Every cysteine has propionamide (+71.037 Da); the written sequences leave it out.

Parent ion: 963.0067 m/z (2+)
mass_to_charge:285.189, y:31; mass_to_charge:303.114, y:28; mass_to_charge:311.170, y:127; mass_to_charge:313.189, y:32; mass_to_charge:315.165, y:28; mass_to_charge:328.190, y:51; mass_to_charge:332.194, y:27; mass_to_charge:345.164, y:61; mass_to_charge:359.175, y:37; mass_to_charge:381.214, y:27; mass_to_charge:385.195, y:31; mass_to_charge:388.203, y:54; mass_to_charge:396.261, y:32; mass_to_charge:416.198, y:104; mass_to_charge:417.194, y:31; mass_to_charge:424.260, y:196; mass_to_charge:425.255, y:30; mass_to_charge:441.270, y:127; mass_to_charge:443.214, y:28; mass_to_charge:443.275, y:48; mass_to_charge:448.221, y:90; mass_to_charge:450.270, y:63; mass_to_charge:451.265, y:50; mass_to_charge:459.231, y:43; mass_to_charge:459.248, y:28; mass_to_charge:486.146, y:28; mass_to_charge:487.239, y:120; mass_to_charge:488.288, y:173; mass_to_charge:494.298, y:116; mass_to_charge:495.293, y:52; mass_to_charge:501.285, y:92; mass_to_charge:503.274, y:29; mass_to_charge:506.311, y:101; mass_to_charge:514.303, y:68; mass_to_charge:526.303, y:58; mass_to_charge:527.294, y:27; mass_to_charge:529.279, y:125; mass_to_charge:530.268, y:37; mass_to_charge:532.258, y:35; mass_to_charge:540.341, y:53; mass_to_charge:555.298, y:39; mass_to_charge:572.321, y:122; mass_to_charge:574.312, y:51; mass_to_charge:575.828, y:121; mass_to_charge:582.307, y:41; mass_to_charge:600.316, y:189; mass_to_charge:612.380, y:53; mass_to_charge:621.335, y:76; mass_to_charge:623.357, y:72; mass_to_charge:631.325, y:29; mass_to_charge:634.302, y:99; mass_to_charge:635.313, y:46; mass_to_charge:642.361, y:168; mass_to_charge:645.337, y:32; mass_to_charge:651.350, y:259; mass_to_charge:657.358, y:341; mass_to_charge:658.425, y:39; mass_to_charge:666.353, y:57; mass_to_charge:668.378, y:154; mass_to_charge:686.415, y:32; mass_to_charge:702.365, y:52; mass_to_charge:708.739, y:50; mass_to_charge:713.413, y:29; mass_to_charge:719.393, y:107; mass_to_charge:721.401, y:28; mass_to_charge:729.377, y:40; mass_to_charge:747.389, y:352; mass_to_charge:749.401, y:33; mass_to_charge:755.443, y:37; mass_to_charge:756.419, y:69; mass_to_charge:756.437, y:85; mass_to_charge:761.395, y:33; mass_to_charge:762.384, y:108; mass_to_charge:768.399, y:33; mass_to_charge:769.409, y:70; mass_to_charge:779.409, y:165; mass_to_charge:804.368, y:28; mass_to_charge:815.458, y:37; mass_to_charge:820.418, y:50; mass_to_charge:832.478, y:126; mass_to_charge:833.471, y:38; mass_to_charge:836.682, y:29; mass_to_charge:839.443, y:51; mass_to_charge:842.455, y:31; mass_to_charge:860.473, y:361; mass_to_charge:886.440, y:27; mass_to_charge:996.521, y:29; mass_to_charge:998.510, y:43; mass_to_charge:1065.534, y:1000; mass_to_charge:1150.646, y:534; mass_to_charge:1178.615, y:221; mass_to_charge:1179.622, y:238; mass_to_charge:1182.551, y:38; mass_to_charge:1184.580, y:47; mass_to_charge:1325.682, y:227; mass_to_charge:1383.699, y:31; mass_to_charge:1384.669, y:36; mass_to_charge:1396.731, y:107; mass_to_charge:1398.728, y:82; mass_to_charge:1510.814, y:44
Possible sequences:
1) LGACLAFLPEAFDFIAR - 0.99
Calculated mass: 1923.9917 Da; Bonds covered: 9 of 16; Organism: Homo sapiens; Precursor neutral mass: 1923.999 Da; Stretches of unproven order: L1-C4, P9-E10, F14-R17
Peak annotations: y4 = 506.311; y5 +D = 621.335; y6 +F = 768.399; y7 +A = 839.443; y9 +PE = 1065.534; y10 +L = 1178.615; y11 +F = 1325.682; y12 +A = 1396.731; b4 = 416.198; b5 +L = 529.279; b6 +A = 600.316; b7 +F = 747.389; b8 +L = 860.473; b6-18 = 582.307; b7-18 = 729.377; b8-18 = 842.455; a4 = 388.203; a5 = 501.285; a6 = 572.321; a7 = 719.393; a8 = 832.478; int GAC = 303.114; int ACL = 359.175; y10 13C = 1179.622

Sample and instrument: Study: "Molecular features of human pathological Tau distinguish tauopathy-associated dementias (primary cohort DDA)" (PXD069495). Source species: Homo sapiens. Sample conditions: material: cerebral cortex; clinical group: chronic traumatic encephalopathy; extract: sarkosyl-insoluble fraction. Peptides were produced with trypsin as the protease. Instrument used: timsTOF Pro.